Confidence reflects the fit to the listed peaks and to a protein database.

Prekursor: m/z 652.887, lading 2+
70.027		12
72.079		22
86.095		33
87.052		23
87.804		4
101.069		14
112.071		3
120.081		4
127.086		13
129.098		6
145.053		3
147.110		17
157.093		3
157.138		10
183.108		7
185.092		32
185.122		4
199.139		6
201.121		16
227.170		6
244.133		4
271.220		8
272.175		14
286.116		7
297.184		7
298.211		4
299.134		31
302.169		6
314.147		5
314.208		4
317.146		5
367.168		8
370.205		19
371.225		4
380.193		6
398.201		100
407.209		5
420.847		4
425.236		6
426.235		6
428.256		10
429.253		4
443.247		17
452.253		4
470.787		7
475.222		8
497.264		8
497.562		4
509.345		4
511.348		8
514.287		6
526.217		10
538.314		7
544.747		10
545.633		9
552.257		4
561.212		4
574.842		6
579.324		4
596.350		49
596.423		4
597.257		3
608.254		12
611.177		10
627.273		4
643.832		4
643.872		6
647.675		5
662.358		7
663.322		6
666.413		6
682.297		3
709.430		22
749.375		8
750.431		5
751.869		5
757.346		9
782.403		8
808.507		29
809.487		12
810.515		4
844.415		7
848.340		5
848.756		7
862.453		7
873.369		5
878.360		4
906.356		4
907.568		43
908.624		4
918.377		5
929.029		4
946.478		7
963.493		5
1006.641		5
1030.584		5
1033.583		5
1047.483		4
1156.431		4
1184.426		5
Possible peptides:
1) [+27.9949]-GVNVVVIPAGVPR (confidence 85%)
2) another sequence or form (confidence 15%)
Calculated mass: 1303.7612 Da | Bonds covered: 8 of 12 | Precursor neutral mass: 1303.759 Da | Residues the ladder does not order: G1-V2, P8-A9, G10-V11, P12-R13
What each peak is: {"y2": 272.175, "y4": 428.256, "y8": 808.507, "y9": 907.568, "y10": 1006.641, "b2": 185.092, "b3": 299.134, "b4": 398.201, "b5": 497.264, "b6": 596.350, "b7": 709.430, "b4-H2O": 380.193, "b6-NH3": 579.324, "a4": 370.205, "precursor-H2O^2+": 643.872, "internal VVV": 298.211, "V immonium": 72.079, "L/I immonium": 86.095}

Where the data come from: The analysed material came from Morus alba. Experimental condition: material: suspension culture cells; extract: total protein, phenol extraction, tryptic digest; treatment: control (unelicited); time: 72 h. Digestion: trypsin. Instrument = 6550 iFunnel Q-TOF LC/MS; fragmentation = CID.